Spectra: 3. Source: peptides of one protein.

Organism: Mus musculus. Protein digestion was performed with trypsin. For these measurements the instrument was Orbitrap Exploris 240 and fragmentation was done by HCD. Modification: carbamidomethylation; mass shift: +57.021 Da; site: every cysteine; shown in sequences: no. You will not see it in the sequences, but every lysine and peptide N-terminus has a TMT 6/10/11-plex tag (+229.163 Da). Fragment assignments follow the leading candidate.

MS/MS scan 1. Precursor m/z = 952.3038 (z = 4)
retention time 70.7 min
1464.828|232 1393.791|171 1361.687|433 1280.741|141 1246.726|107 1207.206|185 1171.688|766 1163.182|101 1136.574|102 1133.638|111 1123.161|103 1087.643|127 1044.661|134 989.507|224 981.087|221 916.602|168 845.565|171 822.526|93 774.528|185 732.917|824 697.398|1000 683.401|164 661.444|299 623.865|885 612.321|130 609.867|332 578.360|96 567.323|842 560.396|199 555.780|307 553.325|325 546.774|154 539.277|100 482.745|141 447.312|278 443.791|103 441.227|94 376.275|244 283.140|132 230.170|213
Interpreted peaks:
- y1, 376.28
- y2, 447.31
- y3, 560.40
- y4, 661.44
- y5, 774.53
- y6, 845.57
- y7, 916.60
- y8, 1044.66
- y11^2, 822.53
- y14^2, 981.09
- y16^2, 1087.64
- y17^2, 1123.16
- y18^2, 1171.69
- y19^2, 1207.21
- y20^2, 1280.74
- b4^2, 443.79
- b6, 1133.64
- b6^2, 567.32
- b7, 1246.73
- b7^2, 623.87
- b8, 1393.79
- b8^2, 697.40
- b9, 1464.83
- b9^2, 732.92
- y18-NH3^2, 1163.18
- internal-PAN, 283.14
- whole tag, 230.17
ID: KLGESCIFAPANVTSEKEIQAALTLAK [high, 99%]

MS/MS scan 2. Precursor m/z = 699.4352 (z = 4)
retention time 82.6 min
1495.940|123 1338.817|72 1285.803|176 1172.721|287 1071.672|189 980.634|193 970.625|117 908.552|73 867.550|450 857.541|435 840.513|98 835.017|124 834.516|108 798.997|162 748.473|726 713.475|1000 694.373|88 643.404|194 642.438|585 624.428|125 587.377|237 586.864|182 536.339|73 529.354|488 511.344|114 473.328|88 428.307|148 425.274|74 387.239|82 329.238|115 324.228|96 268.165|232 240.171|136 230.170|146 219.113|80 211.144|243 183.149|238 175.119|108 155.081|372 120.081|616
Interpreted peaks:
- y1, 175.12
- y5, 857.54
- y6, 970.63
- y7, 1071.67
- y7^2, 536.34
- y8, 1172.72
- y8^2, 586.86
- y9, 1285.80
- y9^2, 643.40
- y11, 1495.94
- y11^2, 748.47
- y12^2, 799.00
- y13^2, 834.52
- b1, 329.24
- b2, 428.31
- b3, 529.35
- b4, 642.44
- b5, 713.48
- b7, 867.55
- b8, 980.63
- y5-NH3, 840.51
- b3-H2O, 511.34
- b4-H2O, 624.43
- internal-PG, 155.08
- internal-PL-CO, 183.15
- internal-PL, 211.14
- internal-FA, 219.11
- internal-PGL, 268.17
- internal-PLL, 324.23
- internal-TPLL, 425.27
- imm. F, 120.08
- whole tag, 230.17
- y13^2+i, 835.02
ID: VVTIAPGLFATPLLTTLPEKVR [high, 99%]

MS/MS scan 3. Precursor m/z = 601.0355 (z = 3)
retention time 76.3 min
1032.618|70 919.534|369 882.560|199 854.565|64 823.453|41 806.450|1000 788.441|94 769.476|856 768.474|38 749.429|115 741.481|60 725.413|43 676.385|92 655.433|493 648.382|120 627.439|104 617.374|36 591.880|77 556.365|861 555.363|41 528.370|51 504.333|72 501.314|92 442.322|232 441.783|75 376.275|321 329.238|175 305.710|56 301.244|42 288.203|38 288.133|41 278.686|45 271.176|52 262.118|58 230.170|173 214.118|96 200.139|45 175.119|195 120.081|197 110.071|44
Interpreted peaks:
- y1, 175.12
- y2, 288.20
- y4, 501.31
- y5, 648.38
- y6, 749.43
- y7, 806.45
- y8, 919.53
- y9, 1032.62
- b1, 329.24
- b2, 442.32
- b3, 556.37
- b4, 655.43
- b5, 769.48
- b6, 882.56
- y2-NH3, 271.18
- y7-H2O, 788.44
- a1, 301.24
- a3, 528.37
- a4, 627.44
- a5, 741.48
- a6, 854.57
- internal-NV, 214.12
- internal-FN, 262.12
- imm. F, 120.08
- whole tag, 230.17
ID: VINVNLIGTFNVIR [high, 99%]

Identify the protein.
3-hydroxyacyl-CoA dehydrogenase type-2 (Hsd17b10, O08756).

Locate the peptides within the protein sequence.
KLGESCIFAPANVTSEKEIQAALTLAK (53-79), VINVNLIGTFNVIR (117-130), VVTIAPGLFATPLLTTLPEKVR (193-214).

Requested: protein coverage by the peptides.
63 of the 261 residues, or 24%.